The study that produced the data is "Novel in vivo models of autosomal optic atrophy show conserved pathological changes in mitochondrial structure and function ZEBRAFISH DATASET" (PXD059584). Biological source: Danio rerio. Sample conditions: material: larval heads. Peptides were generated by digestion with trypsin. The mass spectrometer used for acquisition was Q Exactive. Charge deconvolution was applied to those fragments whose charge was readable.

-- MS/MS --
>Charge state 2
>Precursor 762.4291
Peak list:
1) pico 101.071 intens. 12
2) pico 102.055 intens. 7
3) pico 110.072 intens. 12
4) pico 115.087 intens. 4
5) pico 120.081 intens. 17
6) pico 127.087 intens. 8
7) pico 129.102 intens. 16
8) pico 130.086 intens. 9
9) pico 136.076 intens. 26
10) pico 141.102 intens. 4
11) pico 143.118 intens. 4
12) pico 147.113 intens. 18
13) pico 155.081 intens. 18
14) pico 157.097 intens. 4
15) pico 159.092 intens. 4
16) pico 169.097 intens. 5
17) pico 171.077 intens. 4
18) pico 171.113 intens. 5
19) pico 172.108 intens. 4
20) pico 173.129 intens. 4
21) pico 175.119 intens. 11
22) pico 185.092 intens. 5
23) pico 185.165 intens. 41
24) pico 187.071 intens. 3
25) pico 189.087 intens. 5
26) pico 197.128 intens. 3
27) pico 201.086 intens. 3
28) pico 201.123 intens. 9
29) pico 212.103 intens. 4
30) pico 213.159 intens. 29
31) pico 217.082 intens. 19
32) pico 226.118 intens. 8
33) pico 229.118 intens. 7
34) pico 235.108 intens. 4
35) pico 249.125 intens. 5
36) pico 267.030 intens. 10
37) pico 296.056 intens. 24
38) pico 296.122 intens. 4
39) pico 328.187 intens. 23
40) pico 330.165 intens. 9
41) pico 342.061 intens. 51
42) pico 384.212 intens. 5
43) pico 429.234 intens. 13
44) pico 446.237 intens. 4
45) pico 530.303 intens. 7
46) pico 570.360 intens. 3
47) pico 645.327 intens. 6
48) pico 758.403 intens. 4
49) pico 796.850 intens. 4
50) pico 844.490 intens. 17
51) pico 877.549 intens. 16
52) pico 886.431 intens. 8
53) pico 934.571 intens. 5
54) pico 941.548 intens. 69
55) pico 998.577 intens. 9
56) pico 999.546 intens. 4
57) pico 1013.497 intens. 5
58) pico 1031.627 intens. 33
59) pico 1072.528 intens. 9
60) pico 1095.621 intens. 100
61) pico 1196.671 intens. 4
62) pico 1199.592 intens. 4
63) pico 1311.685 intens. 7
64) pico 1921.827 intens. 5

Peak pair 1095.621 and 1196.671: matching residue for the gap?
Between the peaks lies a gap of 101.050, matching threonine (T), for which the residue mass is 101.048.

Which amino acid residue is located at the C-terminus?
Lysine, i.e. K.

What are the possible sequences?
VLDTPGPPLNLM[Oxidation]IK
Match confidence: 0.99

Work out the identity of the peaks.
mz,ion
147.11,y1 +K
844.49,y7
941.55,y8 +P
998.58,y9 +G
1095.62,y10 +P
1196.67,y11 +T
1311.69,y12 +D
213.16,b2 +VL
328.19,b3 +D
429.23,b4 +T
129.10,y1-H2O
130.09,y1-NH3
570.36,y5-CH4SO
877.55,y8-CH4SO
934.57,y9-CH4SO
1031.63,y10-CH4SO
185.17,a2
127.09,internal PG-CO
155.08,internal PG
189.09,internal DT-CO
201.12,internal LD-CO
217.08,internal DT
229.12,internal LD
330.17,internal LDT

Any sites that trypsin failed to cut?
It has none.

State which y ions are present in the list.
y1, y7, y8, y9, y10, y11 and y12.

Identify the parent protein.
Titin isoform X1 (ttn.1, A0AC58GHJ4), residues 14105 to 14118.

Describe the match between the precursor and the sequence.
The m/z calculates to 762.4287, so the error is +0.5 ppm.